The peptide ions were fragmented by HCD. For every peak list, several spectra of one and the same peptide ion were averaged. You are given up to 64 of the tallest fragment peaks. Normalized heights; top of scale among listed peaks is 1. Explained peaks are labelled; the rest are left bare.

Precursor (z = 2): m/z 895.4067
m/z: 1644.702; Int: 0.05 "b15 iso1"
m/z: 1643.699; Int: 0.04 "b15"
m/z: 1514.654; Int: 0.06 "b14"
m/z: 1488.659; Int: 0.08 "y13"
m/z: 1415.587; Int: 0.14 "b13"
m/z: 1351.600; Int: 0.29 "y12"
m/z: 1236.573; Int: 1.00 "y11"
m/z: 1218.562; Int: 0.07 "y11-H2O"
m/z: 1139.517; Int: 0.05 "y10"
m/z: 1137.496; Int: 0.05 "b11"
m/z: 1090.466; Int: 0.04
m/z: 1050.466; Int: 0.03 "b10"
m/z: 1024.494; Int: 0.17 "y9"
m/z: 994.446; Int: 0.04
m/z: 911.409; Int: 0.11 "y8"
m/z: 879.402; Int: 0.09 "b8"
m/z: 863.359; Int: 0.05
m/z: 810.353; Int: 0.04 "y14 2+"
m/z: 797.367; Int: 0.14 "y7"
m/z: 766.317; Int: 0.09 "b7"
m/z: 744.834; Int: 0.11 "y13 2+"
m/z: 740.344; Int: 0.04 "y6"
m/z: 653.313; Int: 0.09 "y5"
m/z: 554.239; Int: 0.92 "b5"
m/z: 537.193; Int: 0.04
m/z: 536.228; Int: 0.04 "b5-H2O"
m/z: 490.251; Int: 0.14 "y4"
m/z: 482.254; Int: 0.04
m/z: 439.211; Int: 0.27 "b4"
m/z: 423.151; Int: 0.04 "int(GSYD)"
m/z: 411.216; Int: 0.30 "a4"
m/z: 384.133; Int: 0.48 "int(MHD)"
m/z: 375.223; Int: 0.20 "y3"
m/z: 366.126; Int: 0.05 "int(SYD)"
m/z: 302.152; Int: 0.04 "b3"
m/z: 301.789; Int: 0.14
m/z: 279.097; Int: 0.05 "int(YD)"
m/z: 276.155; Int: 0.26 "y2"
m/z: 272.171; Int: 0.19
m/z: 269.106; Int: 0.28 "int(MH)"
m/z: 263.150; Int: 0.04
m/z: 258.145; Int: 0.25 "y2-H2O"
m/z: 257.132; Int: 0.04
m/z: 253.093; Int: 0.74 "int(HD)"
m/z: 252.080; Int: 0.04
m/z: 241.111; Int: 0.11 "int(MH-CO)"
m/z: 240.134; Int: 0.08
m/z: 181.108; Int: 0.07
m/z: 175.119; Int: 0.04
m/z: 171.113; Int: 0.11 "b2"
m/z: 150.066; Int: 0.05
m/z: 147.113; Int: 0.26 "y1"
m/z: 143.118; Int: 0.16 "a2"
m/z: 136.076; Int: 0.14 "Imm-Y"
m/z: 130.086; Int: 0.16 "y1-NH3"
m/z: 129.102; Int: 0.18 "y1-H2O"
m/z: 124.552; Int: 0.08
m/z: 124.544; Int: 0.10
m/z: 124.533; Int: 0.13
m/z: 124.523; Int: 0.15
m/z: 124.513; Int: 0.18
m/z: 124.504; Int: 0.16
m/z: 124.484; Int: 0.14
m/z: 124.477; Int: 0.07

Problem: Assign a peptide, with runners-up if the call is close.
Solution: GIMHDPDLNGSYDVEK [99%]

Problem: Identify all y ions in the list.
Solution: y1, y2, y3, y4, y5, y6, y7, y8, y9, y10, y11, y12, y13 and y14.

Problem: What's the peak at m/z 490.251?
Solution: The signal at m/z 490.251 is annotated y4: the last 4 residues (DVEK), charge 1+.

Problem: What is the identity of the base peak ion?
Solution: m/z 1236.573 corresponds to y11, i.e. the last 11 residues (PDLNGSYDVEK), charge 1+.